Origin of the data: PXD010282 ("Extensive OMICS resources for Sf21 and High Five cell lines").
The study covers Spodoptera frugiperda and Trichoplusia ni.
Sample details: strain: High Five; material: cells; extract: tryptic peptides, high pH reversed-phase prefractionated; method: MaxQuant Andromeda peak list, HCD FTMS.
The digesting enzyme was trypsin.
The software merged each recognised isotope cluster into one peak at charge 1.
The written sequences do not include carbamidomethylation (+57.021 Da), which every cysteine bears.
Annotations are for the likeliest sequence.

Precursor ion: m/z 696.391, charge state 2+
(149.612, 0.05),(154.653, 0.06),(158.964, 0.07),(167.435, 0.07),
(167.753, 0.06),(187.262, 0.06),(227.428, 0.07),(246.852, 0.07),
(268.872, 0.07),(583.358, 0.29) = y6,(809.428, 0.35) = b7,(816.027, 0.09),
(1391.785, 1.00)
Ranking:
1. ERGQPLQPPGGKK (prob. 60%)